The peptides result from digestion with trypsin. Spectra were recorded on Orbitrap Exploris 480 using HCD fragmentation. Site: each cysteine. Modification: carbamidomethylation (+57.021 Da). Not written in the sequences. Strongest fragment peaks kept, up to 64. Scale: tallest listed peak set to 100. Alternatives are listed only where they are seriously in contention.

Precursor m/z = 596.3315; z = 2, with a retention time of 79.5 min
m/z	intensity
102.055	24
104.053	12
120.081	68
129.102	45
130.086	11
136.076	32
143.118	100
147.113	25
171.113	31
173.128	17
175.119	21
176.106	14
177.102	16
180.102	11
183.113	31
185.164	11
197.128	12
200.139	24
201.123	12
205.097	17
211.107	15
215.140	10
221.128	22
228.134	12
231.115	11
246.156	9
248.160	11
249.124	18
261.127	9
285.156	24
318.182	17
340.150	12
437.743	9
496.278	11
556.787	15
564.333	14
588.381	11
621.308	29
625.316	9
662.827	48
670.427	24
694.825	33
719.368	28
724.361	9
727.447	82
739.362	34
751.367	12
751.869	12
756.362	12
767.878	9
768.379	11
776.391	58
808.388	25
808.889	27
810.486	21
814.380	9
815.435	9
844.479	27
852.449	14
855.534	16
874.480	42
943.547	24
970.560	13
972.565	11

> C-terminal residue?
Arginine, R.

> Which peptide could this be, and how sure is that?
* GFIM(ox)GPILATR	99%

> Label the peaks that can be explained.
104.053 (immonium M); 120.081 (immonium F); 175.119 (y1); 177.102 (a2); 205.097 (b2); 318.182 (b3); 437.743 (y8(2+)); 564.333 (p-CH4SO(2+)); 670.427 (y6); 727.447 (y7); 810.486 (y8-CH4SO); 874.480 (y8)

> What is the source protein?
Adenine phosphoribosyltransferase (apt, Q8A2N8, Bacteroides thetaiotaomicron), residues 64 to 74 (other genes whose proteins hold it: 2).